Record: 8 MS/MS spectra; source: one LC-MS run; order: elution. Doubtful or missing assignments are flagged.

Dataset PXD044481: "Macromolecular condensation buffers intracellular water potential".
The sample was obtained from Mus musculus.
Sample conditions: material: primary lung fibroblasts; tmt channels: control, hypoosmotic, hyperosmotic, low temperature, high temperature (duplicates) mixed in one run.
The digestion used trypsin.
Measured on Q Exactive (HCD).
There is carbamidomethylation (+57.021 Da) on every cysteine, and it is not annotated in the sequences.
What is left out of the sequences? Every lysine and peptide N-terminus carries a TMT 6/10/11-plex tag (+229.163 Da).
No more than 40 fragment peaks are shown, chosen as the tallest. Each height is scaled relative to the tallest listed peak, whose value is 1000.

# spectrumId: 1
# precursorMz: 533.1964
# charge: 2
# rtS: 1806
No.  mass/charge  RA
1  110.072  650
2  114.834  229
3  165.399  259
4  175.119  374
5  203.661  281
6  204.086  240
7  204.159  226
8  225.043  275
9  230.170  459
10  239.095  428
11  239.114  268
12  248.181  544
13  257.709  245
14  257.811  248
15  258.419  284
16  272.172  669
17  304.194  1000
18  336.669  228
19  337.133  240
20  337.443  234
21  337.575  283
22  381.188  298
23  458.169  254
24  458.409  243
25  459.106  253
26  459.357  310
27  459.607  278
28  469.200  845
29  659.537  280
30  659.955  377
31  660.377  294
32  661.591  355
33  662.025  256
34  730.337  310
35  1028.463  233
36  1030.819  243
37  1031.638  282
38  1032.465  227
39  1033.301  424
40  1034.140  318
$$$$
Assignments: no assignments
Peptide call: no reliable match

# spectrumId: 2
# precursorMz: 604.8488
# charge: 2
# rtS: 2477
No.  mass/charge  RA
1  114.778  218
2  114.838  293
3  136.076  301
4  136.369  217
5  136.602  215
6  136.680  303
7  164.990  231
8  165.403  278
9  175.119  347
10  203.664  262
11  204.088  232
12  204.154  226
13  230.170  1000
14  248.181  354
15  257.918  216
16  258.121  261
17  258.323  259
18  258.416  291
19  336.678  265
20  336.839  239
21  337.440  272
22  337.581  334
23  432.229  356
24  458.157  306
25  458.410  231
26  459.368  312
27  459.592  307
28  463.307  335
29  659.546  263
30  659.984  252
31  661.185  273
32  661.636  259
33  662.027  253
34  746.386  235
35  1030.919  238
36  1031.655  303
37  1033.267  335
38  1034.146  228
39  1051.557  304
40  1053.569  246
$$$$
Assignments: no assignments
Peptide call: unknown

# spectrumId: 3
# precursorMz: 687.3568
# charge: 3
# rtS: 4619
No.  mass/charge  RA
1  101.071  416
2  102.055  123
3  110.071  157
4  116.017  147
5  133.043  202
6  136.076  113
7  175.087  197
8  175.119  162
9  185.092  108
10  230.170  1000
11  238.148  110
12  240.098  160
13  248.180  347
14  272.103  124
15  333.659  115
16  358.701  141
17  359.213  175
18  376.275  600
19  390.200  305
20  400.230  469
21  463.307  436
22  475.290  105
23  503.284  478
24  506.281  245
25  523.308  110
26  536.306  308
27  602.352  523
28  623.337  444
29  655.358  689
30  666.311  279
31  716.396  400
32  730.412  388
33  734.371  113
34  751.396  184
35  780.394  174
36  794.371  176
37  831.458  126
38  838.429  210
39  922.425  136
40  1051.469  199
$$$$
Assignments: no assignments
Peptide call: no peptide assigned
A peptide near this m/z would explain some peaks: EFCQQEVEPM[Oxidation]CK/3 at m/z 686.99, with y1 376.275, b2 506.281, y2 536.306, b3 666.311, y4 780.394, b4 794.371, b5 922.425, b6 1051.469

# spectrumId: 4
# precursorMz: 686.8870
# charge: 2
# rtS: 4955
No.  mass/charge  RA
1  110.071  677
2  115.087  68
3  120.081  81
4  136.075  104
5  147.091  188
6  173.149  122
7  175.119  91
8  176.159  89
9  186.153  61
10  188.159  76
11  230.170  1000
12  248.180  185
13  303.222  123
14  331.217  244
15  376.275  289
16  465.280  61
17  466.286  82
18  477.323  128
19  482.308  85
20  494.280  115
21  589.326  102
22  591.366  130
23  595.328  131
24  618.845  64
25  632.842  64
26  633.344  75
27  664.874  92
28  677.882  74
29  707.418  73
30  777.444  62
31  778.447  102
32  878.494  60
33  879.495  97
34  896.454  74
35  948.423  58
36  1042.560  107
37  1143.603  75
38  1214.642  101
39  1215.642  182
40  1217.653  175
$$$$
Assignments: no assignments
Peptide call: unassigned

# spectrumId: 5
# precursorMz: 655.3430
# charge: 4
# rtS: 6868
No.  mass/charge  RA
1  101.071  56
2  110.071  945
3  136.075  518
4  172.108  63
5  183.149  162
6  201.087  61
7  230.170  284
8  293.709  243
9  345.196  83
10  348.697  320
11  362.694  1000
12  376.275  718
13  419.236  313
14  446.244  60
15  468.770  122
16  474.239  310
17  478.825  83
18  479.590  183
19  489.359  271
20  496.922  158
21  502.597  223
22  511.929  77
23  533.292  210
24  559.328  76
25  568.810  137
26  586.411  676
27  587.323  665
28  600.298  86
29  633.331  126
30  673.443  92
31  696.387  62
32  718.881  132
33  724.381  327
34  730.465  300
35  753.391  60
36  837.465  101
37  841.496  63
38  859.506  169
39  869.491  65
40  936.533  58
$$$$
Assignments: no assignments
Peptide call: no confident match

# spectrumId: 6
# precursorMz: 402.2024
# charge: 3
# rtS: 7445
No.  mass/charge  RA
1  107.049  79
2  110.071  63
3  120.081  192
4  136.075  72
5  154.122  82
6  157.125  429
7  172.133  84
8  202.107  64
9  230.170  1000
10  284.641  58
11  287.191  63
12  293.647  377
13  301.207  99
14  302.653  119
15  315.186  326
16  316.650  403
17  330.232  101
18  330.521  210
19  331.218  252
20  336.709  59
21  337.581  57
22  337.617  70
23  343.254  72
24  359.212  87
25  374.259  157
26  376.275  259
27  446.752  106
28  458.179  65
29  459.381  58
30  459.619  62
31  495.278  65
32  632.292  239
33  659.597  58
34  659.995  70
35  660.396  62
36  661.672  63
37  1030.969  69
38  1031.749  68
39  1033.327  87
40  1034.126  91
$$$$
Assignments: no assignments
Peptide call: no confident match

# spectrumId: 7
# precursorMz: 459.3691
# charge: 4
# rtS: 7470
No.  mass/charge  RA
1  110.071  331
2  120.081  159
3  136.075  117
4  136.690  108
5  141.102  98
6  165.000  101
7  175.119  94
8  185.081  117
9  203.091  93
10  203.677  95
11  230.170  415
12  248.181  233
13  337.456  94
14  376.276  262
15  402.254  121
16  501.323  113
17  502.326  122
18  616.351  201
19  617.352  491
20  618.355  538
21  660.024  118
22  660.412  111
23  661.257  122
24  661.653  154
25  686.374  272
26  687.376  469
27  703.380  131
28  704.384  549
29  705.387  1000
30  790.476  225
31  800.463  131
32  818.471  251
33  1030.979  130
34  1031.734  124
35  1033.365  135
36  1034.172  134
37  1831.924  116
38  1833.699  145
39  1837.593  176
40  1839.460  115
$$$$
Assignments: no assignments
Peptide call: not identified

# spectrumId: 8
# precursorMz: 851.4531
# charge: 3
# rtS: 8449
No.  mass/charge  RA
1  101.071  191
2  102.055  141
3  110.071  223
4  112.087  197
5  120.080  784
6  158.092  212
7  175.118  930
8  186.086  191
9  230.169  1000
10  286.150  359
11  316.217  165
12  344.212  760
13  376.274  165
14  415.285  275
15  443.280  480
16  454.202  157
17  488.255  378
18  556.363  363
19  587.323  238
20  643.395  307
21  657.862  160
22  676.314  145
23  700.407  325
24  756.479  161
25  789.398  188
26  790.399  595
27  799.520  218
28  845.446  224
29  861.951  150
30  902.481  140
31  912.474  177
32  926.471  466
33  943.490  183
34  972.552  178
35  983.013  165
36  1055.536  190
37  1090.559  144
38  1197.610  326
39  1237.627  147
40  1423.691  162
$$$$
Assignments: no assignments
Peptide call: no confident match